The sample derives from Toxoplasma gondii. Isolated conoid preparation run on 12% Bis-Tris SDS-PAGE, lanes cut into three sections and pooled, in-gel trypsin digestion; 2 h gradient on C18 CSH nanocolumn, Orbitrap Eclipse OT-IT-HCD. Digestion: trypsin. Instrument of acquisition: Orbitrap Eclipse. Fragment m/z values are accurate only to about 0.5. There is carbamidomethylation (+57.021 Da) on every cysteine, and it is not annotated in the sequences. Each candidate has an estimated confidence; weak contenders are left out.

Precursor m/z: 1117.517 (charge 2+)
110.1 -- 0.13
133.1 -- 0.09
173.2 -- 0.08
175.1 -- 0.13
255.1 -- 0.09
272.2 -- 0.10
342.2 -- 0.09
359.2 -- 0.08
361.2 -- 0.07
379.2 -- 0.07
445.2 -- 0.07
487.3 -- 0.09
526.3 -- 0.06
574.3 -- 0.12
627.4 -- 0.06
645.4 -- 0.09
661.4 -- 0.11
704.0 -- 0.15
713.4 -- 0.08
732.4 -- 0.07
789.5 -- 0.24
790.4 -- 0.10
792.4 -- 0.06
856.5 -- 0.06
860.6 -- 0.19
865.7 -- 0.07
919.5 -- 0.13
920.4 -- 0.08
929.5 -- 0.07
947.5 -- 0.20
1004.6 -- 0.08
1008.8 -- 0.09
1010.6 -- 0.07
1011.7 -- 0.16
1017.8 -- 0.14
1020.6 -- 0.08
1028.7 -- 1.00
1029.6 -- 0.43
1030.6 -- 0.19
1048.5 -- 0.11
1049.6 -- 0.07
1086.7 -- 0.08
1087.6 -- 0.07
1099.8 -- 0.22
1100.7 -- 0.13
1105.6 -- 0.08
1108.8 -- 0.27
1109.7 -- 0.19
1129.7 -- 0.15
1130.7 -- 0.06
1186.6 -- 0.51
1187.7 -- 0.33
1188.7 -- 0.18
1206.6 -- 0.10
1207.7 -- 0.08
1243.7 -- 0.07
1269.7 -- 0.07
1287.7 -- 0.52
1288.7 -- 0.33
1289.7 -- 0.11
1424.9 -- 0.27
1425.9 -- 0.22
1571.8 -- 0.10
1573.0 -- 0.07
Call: SLCGSGTFHTGTPAAGASSGASPR (prob. 99%)
Chemical formula: C91H144N30O34S
Monoisotopic mass: 2233.0182 Da
Explained intensity: 79%
Bonds covered: 16 of 23
Protein match: Adaptin n terminal region domain-containing protein (TGME49_221940, S8GJK1)
Protein positions: 1188-1211
Taxon: Toxoplasma gondii
Order not fixed by the main ion series: S1-L2, G4-T7, P13-A14, S19-A21
Interpreted peaks: 175.1 y1; 272.2 y2; 359.2 y3; 574.3 y6; 661.4 y7; 732.4 y8; 789.5 y9; 860.6 y10; 1028.7 y12; 1129.7 y13; 1186.6 y14; 1287.7 y15; 1424.9 y16; 1571.8 y17; 1017.8 y22(2+); 361.2 b3; 947.5 b9; 1048.5 b10; 1105.6 b11; 1206.6 b12; 255.1 y2-NH3; 342.2 y3-NH3; 1010.6 y12-H2O; 1269.7 y15-H2O; 704.0 y16-H2O(2+); 856.5 y19-H2O(2+); 1008.8 y22-H2O(2+); 645.4 b7-H2O; 792.4 b8-H2O; 929.5 b9-H2O; 173.2 a2; 919.5 a9; 1020.6 a10; 487.3 b5-H2O or y5; 1108.8 p-H2O(2+); 110.1 imm(H); 790.4 y9 M+1; 1029.6 y12 M+1; 1049.6 b10 M+1; 1130.7 y13 M+1; 1187.7 y14 M+1; 1207.7 b12 M+1; 1288.7 y15 M+1; 1425.9 y16 M+1; 1573.0 y17 M+1